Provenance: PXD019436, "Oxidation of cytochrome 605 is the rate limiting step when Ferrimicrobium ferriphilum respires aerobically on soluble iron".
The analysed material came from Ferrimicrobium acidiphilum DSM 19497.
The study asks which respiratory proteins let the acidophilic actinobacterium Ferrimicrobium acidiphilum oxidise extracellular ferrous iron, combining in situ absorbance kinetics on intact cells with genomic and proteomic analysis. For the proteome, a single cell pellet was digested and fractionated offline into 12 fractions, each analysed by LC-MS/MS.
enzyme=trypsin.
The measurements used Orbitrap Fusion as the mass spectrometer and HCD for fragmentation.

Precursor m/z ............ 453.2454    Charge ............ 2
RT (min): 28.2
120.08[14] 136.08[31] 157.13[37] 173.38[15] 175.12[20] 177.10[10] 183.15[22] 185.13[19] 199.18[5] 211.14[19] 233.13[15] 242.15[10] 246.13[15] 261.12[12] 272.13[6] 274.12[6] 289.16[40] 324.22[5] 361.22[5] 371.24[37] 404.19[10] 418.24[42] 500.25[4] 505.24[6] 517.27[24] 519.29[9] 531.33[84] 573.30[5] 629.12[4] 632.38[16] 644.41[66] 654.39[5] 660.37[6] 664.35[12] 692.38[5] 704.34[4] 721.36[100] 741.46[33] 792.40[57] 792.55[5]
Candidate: LAGFLDNR
Confidence: 0.99
Mods: none
Formula: C40H64N12O12
Theoretical neutral mass: 904.4767 Da
Intensity explained: 43%
Bonds covered: 7 of 7
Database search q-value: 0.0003
Protein's organism: Ferrimicrobium acidiphilum
Ion assignments:
y6	721.36
y7	792.40
y2	289.16
a2	157.13
y4	517.27
y1	175.12
b2	185.13
imm F	120.08
y5	664.35
y3	404.19
b3	242.15
y2-17	272.13
y6-17	704.34
y4-17	500.25
Probably co-isolated: YPLIGSVR, charge 2, m/z 452.77; its peaks: b2 261.12, y3 361.22, y4 418.24, y5 531.33, y6 644.41, y7 741.46